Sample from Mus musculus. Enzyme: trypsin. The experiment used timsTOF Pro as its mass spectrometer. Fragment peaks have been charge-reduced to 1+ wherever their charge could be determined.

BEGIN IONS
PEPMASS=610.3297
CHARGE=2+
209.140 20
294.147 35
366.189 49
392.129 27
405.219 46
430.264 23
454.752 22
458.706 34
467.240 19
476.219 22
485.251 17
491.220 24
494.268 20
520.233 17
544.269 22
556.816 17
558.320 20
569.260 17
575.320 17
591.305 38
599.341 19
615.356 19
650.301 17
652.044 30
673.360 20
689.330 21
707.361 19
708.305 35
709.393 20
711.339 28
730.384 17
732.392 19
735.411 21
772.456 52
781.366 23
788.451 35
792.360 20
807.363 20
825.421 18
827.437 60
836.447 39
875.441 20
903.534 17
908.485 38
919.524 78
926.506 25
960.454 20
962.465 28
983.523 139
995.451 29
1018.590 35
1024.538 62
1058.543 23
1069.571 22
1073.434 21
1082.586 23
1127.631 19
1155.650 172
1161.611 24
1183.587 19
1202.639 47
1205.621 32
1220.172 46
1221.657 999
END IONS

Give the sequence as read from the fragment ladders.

Precursor m/z 610.3297, charge 2+, neutral mass 1218.645 Da.

The y ions, taken from the C-terminus, build up from water plus a proton (19.018):
y2 294.147: +275.129 = tentatively F + Q, or K + M(+15.99), order unknown
y4 494.268: +200.121 = tentatively L/I + S, or T + V, order unknown
y6 735.411: +241.143 = tentatively L/I + Q, order unknown
y7 836.447: +101.036 = T
y8 983.523: +147.076 = F
y9 1082.586: +99.063 = V
Remaining mass between the last y ion and MH+: 137.07 = H

b ladder, starting at 1.007 for a proton, read from the N-terminus:
b? 485.251: +484.244 = an unread stretch
b? 827.437: +342.186 = tentatively R + W, order unknown
b? 926.506: +99.069 = V
What remains between the final b ion and the whole peptide (MH+, less water)? 275.14 = tentatively F + Q, or K + M(+15.99), order unknown

b 827.437 plus y 494.268 differs from the neutral mass plus two protons by 101.05 = T

Together the steps give HVFT<gap 241.143>TV<gap 275.129>, with each open stretch written as its mass.

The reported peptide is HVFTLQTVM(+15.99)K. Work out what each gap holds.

- LQ: calculated 241.143, observed 241.143
- M(+15.99)K: calculated 275.130, observed 275.129
Whole peptide: calculated 1218.643 Da, measured 1218.645.

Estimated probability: 99%
Annotated peaks: a2 (209.140), y2 (294.147), b3-18 (366.189), b7-18^2 (405.219), y4-64 (430.264), b8-18^2 (454.752), b4-18 (467.240), b4 (485.251), y4 (494.268), y5-64 (558.320), y6 (735.411), y7-64 (772.456), b7 (827.437), y7 (836.447), b8-18 (908.485), y8-64 (919.524), b8 (926.506), y8 (983.523), y9-64 (1018.590), y9 (1082.586)